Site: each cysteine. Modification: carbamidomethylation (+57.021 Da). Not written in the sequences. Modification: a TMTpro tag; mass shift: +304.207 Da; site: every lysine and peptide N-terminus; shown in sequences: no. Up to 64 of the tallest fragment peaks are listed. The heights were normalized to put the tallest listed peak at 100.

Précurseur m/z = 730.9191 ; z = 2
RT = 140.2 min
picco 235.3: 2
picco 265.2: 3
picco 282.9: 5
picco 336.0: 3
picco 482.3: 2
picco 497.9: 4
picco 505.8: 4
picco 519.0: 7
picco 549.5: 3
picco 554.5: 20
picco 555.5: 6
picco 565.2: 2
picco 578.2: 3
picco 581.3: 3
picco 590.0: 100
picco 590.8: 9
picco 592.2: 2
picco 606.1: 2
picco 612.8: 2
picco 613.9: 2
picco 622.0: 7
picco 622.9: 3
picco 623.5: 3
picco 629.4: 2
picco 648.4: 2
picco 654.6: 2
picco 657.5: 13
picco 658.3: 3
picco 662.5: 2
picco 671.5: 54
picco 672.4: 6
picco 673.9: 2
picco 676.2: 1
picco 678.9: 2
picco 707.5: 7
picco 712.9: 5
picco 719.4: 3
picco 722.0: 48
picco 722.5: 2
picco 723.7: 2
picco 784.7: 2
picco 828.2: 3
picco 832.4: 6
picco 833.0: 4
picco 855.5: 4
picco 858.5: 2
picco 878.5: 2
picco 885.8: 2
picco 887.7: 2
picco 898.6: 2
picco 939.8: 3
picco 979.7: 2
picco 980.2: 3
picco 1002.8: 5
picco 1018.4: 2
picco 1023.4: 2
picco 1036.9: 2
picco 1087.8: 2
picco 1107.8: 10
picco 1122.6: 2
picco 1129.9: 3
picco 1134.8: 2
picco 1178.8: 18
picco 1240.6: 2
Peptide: ISTILFGAAYT
Estimated confidence: 0.99
Alternatives: none close
Molecular formula: C63[13C]7H110N12[15N]2O19
Calculated monoisotopic mass: 1459.8247 Da
Mass error: -0.7 ppm
Share of listed intensity explained: 21%
Bond coverage: 6 of 10
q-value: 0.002
Taxon: Mus musculus
Measured neutral mass: 1459.824 Da
Peptide ends: one end was not made by the enzyme
Ion assignments: 722.0 -> parent-H2O 2+ | 1178.8 -> b9 | 1107.8 -> b8 | 855.5 -> y8 | 265.2 -> y2-H2O | 629.4 -> y6 | 1036.9 -> b7 | 979.7 -> b6 | 482.3 -> y5

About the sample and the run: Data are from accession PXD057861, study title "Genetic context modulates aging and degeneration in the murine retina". Sampled organism(s): Mus musculus. Proteomics part of a multi-omics study of retinal aging across nine genetically diverse mouse strains (C57BL/6J, 129S1/SvImJ, NZO/HlLtJ, WSB/EiJ, CAST/EiJ, PWK/PhJ, NOD/ShiLtJ, A/J, BALB/cJ) at 4, 12 and 18+ months in both sexes. Retinal samples were randomized into TMTpro 16-plex multiplexes with a pooled carrier channel, so each run mixes strains and ages. Digested with trypsin. Precursors were fragmented using CID; instrument: Orbitrap Eclipse. Fragment m/z values are accurate only to about 0.5.